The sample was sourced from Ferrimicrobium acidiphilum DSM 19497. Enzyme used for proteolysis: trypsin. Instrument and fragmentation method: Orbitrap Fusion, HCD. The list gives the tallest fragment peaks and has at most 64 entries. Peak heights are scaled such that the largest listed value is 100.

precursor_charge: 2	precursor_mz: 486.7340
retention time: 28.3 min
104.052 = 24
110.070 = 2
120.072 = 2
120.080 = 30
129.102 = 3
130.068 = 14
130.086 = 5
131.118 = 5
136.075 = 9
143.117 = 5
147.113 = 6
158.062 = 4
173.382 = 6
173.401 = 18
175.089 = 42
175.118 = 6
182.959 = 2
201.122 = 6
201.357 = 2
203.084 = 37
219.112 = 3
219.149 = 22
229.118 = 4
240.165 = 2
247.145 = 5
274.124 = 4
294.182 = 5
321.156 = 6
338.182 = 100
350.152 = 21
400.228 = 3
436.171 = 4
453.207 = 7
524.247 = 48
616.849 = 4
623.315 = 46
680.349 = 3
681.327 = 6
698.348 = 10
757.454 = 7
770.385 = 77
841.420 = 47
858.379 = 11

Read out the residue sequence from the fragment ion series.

Given a precursor m/z of 486.7340 and a charge of 2+, the neutral mass equals 971.453 Da.

y series, C-terminal end first, starting from the mass of water plus a proton (19.018):
y1 175.118: +156.100 = R
y2 338.182: +163.064 = Y
y3 453.207: +115.025 = D
y4 524.247: +71.040 = A
y5 623.315: +99.068 = V
y6 770.385: +147.070 = F
y7 841.420: +71.035 = A
Step from the final y ion to the whole peptide (MH+): 131.04 = M

Starting from a proton (1.007), the b series reads from the N-terminus:
b2 203.084: +202.077 = a gap (could be A + M, or D + S, or T + T, in either order)
b3 350.152: +147.068 = F

MAFVADYR is the matched peptide, and its calculated mass is 971.453 Da.

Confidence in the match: 99%
Explained peaks:
175.118,y1
338.182,y2
453.207,y3
524.247,y4
623.315,y5
770.385,y6
841.420,y7
203.084,b2
350.152,b3
321.156,y2-NH3
175.089,a2
219.112,int. AF
219.149,int. FV-CO
247.145,int. FV
104.052,imm M
120.080,imm F
136.075,imm Y